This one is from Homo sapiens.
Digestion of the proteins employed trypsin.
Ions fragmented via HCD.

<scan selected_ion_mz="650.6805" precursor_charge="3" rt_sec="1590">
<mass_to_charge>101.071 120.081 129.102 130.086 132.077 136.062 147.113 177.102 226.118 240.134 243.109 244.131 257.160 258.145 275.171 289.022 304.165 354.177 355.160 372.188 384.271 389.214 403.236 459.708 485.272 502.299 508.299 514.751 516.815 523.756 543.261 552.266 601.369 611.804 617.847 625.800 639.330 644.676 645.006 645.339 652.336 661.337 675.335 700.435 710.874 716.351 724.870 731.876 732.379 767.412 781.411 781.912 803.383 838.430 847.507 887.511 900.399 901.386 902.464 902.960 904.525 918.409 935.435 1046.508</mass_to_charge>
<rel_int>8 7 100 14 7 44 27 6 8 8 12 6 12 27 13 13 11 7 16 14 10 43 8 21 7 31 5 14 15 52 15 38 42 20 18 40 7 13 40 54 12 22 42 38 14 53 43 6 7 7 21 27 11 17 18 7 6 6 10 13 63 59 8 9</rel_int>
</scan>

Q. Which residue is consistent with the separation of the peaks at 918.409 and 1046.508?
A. A difference of 128.099 is observed; it matches lysine (K), residue mass 128.095.

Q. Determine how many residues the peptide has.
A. Number of residues: 17.

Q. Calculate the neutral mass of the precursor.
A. Mass (neutral) 1949.020 Da, computed as (m/z − 1.00728) × 3.

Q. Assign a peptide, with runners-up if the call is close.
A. RKVC(+57.02)GDSDKGFVVINQK - 0.99

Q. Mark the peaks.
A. y1 147.11 | y2 275.17 | y3 389.21 | y4 502.30 | y5 601.37 | y6 700.44 | y7 847.51 | y8 904.53 | y9^2 516.82 | y11^2 617.85 | b3 384.27 | b6 716.35 | b7 803.38 | b8 918.41 | b8^2 459.71 | b9 1046.51 | b9^2 523.76 | b10^2 552.27 | b11^2 625.80 | b12^2 675.34 | b13^2 724.87 | b14^2 781.41 | b15^2 838.43 | b16^2 902.46 | y1-H2O 129.10 | y1-NH3 130.09 | y2-H2O 257.16 | y2-NH3 258.15 | y3-NH3 372.19 | y4-NH3 485.27 | y9-NH3^2 508.30 | b8-H2O 900.40 | b8-NH3 901.39 | b9-H2O^2 514.75 | b10-H2O^2 543.26 | precursor-H2O^3 644.68 | precursor-NH3^3 645.01 | int. NQ 243.11 | int. DK 244.13 | int. GFV 304.17 | int. GFVV 403.24 | immonium Q 101.07 | immonium F 120.08 | precursor-NH3^3 M+1 645.34 | b14^2 M+1 781.91 | b16^2 M+1 902.96